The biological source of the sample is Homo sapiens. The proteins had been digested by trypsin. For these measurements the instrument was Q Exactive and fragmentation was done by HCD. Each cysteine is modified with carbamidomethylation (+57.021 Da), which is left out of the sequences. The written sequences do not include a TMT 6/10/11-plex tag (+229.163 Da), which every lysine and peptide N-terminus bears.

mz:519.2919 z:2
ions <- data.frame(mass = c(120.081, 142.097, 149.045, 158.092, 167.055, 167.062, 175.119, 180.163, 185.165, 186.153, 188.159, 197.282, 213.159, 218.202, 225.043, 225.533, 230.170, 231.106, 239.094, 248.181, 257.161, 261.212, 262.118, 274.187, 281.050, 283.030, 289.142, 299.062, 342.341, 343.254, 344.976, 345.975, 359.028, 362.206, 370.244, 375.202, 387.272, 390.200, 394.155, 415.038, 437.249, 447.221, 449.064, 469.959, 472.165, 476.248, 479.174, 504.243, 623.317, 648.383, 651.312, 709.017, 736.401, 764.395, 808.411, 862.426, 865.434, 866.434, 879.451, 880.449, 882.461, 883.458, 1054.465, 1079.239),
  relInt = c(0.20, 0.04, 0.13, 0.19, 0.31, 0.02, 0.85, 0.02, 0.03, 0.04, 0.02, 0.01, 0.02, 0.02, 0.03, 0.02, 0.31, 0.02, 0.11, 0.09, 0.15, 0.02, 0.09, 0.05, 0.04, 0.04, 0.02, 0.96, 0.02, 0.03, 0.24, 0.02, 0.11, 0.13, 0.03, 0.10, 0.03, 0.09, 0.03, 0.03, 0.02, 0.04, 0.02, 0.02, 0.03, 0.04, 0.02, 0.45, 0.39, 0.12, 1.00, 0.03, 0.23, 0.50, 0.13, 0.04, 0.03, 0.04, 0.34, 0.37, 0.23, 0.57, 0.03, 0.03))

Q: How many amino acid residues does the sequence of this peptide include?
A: A total of 7 residues.

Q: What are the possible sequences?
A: CGGFLVR
Estimated confidence: 0.99

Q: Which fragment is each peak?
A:
mz,ion
120.081,imm. F
158.092,y1-NH3
175.119,y1
185.165,internal LV-CO
213.159,internal LV
230.170,tag ion
257.161,y2-NH3
262.118,internal GGF
274.187,y2
362.206,a1
370.244,y3-NH3
375.202,internal GGFL
387.272,y3
390.200,b1
447.221,b2
476.248,a3
504.243,b3
623.317,a4
648.383,y6
651.312,b4
736.401,a5
764.395,b5

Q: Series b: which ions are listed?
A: b1, b2, b3, b4 and b5.

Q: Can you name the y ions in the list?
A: y1, y2, y3 and y6.

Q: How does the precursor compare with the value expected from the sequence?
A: Expected m/z 519.2918; deviation +0.2 ppm.